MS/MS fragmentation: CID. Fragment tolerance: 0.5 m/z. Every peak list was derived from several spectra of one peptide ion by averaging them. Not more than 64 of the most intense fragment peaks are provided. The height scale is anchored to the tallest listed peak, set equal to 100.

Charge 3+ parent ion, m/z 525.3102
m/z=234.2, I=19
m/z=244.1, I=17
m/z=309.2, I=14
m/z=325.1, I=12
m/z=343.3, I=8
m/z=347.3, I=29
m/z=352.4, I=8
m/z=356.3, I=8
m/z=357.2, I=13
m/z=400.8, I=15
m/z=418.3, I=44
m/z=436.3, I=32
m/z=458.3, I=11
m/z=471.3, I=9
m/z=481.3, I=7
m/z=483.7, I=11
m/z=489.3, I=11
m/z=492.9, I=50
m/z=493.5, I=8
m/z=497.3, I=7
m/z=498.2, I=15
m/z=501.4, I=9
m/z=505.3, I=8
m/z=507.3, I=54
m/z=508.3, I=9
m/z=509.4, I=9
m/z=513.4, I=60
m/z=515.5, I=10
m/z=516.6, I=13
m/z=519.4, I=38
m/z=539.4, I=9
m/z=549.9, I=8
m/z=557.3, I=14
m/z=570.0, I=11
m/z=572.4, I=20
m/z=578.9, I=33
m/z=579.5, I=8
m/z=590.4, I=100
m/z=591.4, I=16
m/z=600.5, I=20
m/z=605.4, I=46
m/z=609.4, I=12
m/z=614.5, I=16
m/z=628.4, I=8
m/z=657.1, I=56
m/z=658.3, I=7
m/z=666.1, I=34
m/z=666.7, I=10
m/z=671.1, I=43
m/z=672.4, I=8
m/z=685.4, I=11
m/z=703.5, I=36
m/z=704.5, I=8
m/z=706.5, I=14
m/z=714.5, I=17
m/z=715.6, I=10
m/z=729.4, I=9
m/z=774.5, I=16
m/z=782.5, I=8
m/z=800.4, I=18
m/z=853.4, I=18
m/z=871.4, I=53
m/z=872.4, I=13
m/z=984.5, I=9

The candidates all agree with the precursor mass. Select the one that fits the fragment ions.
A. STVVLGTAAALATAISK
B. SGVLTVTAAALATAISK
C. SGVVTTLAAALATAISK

SGVLTVTAAALATAISK, choice B.

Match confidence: very high
Peaks accounted for:
234.2 y2
244.1 b3
347.3 y3
352.4 y7++
356.3 b8-H2O++
357.2 b4
400.8 b9++
418.3 y4
436.3 b10++
458.3 b5
492.9 b11++
509.4 y11++
519.4 y5
539.4 b6-H2O
549.9 y12-H2O++
557.3 b6
570.0 b13-H2O++
572.4 y6-H2O
578.9 b13++
590.4 y6
591.4 y6 isotope
600.5 y13-H2O++
605.4 b14-H2O++
609.4 y13++
614.5 b14++
666.1 y14++
671.1 b15++
703.5 y7
704.5 y7 isotope
714.5 b16++
729.4 b8
774.5 y8
782.5 b9-H2O
800.4 b9
871.4 b10
872.4 b10 isotope